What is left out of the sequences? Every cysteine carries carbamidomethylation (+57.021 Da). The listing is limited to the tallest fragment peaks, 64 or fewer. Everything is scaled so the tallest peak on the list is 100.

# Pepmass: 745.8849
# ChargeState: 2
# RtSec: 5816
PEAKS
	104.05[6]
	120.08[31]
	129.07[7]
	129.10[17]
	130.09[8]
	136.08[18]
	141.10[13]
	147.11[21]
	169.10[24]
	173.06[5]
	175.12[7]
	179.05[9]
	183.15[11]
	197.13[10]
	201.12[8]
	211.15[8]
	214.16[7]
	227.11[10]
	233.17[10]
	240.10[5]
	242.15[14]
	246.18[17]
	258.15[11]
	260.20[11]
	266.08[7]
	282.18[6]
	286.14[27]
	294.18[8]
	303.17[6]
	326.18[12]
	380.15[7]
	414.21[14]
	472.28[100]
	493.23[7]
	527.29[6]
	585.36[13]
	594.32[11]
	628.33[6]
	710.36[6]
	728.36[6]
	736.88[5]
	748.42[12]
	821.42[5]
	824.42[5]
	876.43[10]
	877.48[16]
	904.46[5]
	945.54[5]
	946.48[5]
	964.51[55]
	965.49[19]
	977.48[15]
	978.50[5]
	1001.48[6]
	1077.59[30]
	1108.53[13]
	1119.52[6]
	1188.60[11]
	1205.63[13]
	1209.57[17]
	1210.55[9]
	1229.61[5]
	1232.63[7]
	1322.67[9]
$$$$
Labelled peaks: 472.28 (y4), 169.10 (b2), 147.11 (y1), 129.10 (y1-H2O), 1209.57 (y10), 977.48 (y8), 585.36 (y5), 141.10 (a2), 1108.53 (y9), 260.20 (y2), 876.43 (y7), 1322.67 (y11), 130.09 (y1-NH3), 104.05 (imm M), 728.36 (b7-H2O), 282.18 (b3), 710.36 (y12++), 1001.48 (b9-H2O), 736.88 (p-H2O++)
Interpretation: APLTMTMCLPDLK, 99%
Mods: only the fixed ones; Formula: C64H111N15O19S3; Explained intensity: 38%; Cleavages seen: 10 of 12; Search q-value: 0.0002; Source protein: GDP-fucose protein O-fucosyltransferase 1 (POFUT1, Q9H488); Specificity: one end was not made by the enzyme; Order not fixed by the main ion series: M7-C8, P10-D11

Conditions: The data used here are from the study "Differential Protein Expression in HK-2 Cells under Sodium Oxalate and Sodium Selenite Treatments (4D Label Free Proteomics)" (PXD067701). organism=Homo sapiens. Experimental condition: strain: HK-2; material: cells. enzyme=trypsin. Spectra from Q Exactive, fragmentation method HCD.